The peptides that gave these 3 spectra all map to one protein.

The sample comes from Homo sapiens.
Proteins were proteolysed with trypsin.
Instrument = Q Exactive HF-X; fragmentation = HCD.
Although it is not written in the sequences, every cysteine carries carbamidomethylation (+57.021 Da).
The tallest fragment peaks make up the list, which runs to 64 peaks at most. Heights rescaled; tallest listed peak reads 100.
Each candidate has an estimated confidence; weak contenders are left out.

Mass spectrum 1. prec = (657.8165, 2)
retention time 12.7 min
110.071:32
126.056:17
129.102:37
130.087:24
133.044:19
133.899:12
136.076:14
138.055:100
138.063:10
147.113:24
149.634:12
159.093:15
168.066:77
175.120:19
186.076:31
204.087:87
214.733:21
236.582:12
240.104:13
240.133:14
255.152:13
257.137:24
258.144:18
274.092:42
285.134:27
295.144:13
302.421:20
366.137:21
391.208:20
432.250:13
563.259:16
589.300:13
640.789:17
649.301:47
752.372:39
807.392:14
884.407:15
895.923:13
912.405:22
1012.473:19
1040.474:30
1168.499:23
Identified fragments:
m/z 147.11: y(1)+
m/z 563.26: y(4)+
m/z 391.21: b(3)+
m/z 589.30: b(5)+
m/z 752.37: b(6)+
m/z 912.41: b(7)+
m/z 1040.47: b(8)+
m/z 1168.50: b(9)+
m/z 129.10: y(1)-H2O+
m/z 130.09: y(1)-NH3+
m/z 258.14: y(2)-NH3+
m/z 884.41: a(7)+
m/z 649.30: precursor-NH3++
m/z 133.04: imm C(cam)
m/z 136.08: imm Y
Suggested sequence: RSFPTYCQQK
Match probability: 0.99

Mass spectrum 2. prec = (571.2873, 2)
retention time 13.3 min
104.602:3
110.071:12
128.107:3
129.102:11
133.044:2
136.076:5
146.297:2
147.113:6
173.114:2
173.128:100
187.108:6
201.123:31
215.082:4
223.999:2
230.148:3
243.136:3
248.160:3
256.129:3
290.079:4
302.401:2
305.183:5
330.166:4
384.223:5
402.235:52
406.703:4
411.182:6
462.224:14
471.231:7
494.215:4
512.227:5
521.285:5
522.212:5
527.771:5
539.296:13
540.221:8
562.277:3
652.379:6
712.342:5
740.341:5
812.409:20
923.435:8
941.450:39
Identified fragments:
m/z 147.11: y(1)+
m/z 248.16: y(2)+
m/z 305.18: y(3)+
m/z 402.24: y(4)+
m/z 539.30: y(5)+
m/z 652.38: y(6)+
m/z 812.41: y(7)+
m/z 406.70: y(7)++
m/z 941.45: y(8)+
m/z 471.23: y(8)++
m/z 527.77: y(9)++
m/z 201.12: b(2)+
m/z 330.17: b(3)+
m/z 740.34: b(6)+
m/z 129.10: y(1)-H2O+
m/z 230.15: y(2)-H2O+
m/z 384.22: y(4)-H2O+
m/z 521.29: y(5)-H2O+
m/z 923.44: y(8)-H2O+
m/z 462.22: y(8)-H2O++
m/z 173.13: a(2)+
m/z 712.34: a(6)+
m/z 562.28: precursor-H2O++
m/z 243.14: internal LE
m/z 256.13: internal PGT
m/z 290.08: internal EC
m/z 411.18: internal CLH
m/z 540.22: internal ECLH
m/z 110.07: imm H
m/z 133.04: imm C(cam)
Suggested sequence: SLECLHPGTK
Match probability: 0.99

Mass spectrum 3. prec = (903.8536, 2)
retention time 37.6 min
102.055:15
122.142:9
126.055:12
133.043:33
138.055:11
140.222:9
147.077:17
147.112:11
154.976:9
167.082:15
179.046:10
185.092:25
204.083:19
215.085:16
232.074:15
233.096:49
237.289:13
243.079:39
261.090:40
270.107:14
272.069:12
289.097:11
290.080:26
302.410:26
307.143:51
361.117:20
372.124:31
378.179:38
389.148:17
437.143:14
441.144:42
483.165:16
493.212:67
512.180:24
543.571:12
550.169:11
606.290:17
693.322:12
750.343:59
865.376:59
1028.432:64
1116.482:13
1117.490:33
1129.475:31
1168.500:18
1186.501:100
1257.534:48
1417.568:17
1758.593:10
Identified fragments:
m/z 147.11: y(1)+
m/z 307.14: y(2)+
m/z 378.18: y(3)+
m/z 493.21: y(4)+
m/z 606.29: y(5)+
m/z 693.32: y(6)+
m/z 750.34: y(7)+
m/z 865.38: y(8)+
m/z 1028.43: y(9)+
m/z 1129.48: y(10)+
m/z 1186.50: y(11)+
m/z 1257.53: y(12)+
m/z 1417.57: y(13)+
m/z 261.09: b(2)+
m/z 1168.50: y(11)-H2O+
m/z 243.08: b(2)-H2O+
m/z 372.12: b(3)-H2O+
m/z 102.06: a(1)+
m/z 233.10: a(2)+
m/z 232.07: internal CA
m/z 272.07: internal EC-H2O
m/z 289.10: internal CAG
m/z 290.08: internal EC
m/z 361.12: internal ECA
m/z 133.04: imm C(cam)
Suggested sequence: EMECAGTYDGSIDACK
Match probability: 0.99

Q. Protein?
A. Complement factor I (CFI, P05156).

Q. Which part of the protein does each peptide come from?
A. RSFPTYCQQK (80-89), SLECLHPGTK (90-99), EMECAGTYDGSIDACK (507-522).

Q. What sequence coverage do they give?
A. They cover 6% of the protein, 36 of its 583 residues.